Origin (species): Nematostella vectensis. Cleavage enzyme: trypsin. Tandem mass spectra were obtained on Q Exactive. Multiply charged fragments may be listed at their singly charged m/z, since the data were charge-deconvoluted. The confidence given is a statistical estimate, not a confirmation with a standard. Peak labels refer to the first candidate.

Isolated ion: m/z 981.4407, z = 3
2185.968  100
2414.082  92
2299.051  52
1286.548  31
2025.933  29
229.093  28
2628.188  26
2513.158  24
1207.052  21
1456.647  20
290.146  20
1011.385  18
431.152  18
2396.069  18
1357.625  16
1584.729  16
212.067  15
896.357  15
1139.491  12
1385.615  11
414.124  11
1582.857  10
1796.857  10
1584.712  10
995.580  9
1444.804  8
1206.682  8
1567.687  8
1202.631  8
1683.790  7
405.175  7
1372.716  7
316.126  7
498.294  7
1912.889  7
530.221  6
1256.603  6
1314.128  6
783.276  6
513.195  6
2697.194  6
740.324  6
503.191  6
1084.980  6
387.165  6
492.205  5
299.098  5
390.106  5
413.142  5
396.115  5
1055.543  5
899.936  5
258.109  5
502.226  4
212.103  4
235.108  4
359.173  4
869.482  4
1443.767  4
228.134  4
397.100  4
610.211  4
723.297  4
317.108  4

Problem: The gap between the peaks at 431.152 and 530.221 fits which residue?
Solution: Spacing 99.069 -> valine (V), residue mass 99.068.

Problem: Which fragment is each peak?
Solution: b2-NH3 212.067, internal NL 228.134, b2 229.093, y2 290.146, b3-NH3 299.098, b3 316.126, internal NSD 317.108, y3-H2O 387.165, internal C[Carbamidomethyl]ND 390.106, y3 405.175, b4-H2O 413.142, b4-NH3 414.124, b4 431.152, y4 492.205, a5 502.226, internal LC[Carbamidomethyl]ND 503.191, b5-NH3 513.195, b5 530.221, b7-NH3 740.324, y6 783.276, y7 896.357, y8 1011.385, y18-NH3^2 1084.980, y9 1139.491, y20^2 1207.052, y21^2 1256.603, y10 1286.548, y23^2 1357.625, y11 1385.615, y12 1456.647, y13-NH3 1567.687, y13 1584.712, y14 1683.790, y15 1796.857, y17 2025.933, y18 2185.968, y19 2299.051, y20-NH3 2396.069, y23-NH3 2697.194

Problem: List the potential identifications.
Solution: {"NNSDVNLC[Carbamidomethyl]NDLVQAVFKDLC[Carbamidomethyl]MSDDR": 0.99}